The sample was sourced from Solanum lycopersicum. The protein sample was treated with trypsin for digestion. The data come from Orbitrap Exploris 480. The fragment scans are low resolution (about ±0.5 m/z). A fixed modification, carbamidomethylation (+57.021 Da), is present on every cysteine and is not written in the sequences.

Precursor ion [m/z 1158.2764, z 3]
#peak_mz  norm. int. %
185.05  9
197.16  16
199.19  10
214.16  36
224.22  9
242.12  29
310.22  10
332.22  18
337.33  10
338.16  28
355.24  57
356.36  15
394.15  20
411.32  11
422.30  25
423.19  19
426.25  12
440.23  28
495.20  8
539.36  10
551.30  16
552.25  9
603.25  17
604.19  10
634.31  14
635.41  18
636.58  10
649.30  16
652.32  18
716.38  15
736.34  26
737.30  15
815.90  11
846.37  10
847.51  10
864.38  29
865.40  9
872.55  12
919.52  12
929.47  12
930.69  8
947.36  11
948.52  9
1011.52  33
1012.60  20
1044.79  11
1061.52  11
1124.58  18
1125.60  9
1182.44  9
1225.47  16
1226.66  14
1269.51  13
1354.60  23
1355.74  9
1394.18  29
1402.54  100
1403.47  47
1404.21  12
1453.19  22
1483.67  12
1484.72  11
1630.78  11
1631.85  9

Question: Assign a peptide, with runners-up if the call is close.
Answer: QLLLTTPGLGDYISGSILFEETLFQSTTDGKK, high

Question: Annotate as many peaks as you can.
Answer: a2 at 214.16 | b2 at 242.12 | y3 at 332.22 | b3-NH3 at 338.16 | b3 at 355.24 | b3 iso1 at 356.36 | b5-H2O at 551.30 | y6 at 649.30 | b6-H2O at 652.32 | y7 at 736.34 | y7 iso1 at 737.30 | y14++ at 815.90 | y8-H2O or y23+++ at 846.37 | y8 at 864.38 | y15++ at 872.55 | b9-H2O at 919.52 | y9 at 1011.52 | y9 iso1 at 1012.60 | y19++ at 1044.79 | y10 at 1124.58 | y10 iso1 at 1125.60 | y21++ at 1182.44 | y11 at 1225.47 | y11 iso1 at 1226.66 | y12 at 1354.60 | y12 iso1 at 1355.74 | y26++ at 1402.54 | y27++ at 1453.19 | y13 at 1483.67 | y13 iso1 at 1484.72 | y14 at 1630.78 | y14 iso1 at 1631.85

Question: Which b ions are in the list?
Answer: b2 and b3.

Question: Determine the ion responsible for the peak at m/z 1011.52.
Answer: Peak at m/z 1011.52, assigned y9: the last 9 residues (FQSTTDGKK), charge 1+.

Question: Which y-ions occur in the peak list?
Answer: y3, y6, y7, y8, y9, y10, y11, y12, y13, y14, y15, y19, y21, y26 and y27.